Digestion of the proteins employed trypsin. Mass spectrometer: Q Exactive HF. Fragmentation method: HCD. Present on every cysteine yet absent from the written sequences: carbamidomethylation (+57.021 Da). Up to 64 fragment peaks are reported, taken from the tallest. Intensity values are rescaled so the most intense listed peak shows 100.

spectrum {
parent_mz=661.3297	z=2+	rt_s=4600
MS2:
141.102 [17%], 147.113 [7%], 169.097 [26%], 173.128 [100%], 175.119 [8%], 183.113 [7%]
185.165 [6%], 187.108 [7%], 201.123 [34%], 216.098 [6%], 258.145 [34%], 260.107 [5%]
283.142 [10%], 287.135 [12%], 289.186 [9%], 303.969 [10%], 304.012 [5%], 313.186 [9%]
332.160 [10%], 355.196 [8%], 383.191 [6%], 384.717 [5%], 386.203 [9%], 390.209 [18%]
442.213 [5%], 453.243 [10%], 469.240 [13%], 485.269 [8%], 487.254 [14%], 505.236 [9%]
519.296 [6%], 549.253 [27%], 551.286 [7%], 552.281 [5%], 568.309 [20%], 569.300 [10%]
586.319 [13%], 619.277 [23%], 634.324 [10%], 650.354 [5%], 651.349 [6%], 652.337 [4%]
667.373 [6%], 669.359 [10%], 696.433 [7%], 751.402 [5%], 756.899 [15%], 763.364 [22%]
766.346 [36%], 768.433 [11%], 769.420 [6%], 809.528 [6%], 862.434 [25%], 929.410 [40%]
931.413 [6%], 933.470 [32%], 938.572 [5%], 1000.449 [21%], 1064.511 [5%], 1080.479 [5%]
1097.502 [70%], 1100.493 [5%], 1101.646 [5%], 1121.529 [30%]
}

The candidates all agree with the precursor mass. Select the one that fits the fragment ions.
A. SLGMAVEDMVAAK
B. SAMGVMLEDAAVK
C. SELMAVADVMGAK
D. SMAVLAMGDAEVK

A, i.e. SLGMAVEDMVAAK.

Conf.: high
Assigned peaks: {"147.113": "y1", "289.186": "y3", "519.296": "y5", "634.324": "y6", "763.364": "y7", "862.434": "y8", "933.470": "y9", "1064.511": "y10", "1121.529": "y11", "201.123": "b2", "258.145": "b3", "183.113": "b2-H2O", "442.213": "b5-H2O", "173.128": "a2", "260.107": "GMA internal"}
Likely co-fragmented peptide: QTGLAPGQEYEISLHIVK (3+), giving b3 287.135, b6 568.309, y7 809.528, y8 938.572